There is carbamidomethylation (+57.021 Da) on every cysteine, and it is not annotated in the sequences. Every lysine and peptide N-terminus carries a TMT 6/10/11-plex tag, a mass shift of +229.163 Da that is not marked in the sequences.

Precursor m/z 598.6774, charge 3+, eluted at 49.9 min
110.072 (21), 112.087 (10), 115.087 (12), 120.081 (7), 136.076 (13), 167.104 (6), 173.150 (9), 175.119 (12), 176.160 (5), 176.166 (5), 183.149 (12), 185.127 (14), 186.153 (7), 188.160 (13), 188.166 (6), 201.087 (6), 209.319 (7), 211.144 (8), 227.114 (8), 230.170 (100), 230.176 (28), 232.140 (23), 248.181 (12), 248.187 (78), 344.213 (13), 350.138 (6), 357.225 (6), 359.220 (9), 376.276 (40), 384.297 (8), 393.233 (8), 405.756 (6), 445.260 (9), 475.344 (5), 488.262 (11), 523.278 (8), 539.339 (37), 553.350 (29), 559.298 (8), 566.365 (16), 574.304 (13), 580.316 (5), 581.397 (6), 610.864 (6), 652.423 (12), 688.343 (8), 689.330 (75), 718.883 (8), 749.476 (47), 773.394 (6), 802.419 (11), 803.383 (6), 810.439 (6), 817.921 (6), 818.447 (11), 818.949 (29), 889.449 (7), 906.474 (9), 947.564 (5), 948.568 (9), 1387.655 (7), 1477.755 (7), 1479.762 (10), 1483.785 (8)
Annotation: 376.28 y1; 539.34 y2; 652.42 y3; 749.48 y4; 553.35 y7^2+; 610.86 y8^2+; 344.21 b1; 445.26 b2; 574.30 b3; 689.33 b4; 802.42 b5; 889.45 b6; 523.28 b7^2+; 357.23 int(LSR); 112.09 Imm-R-NH3; 136.08 Imm-Y; 230.17 intact tag
Best match: NTEDLSRPLYK
Reliability: 0.99
Molecular formula: C74[13C]8H134N18[15N]2O24; Theoretical neutral mass: 1793.0089 Da; Matched intensity: 45%; Bond coverage: 10 of 10; Observed mass: 1793.010 Da

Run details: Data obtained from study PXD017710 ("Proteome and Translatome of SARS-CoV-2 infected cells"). The sample derives from Homo sapiens. Sample details: run type: fraction series; material: cells; fraction: 4. Digestion enzyme: trypsin. Mass spectrometer Q Exactive HF, fragmentation HCD.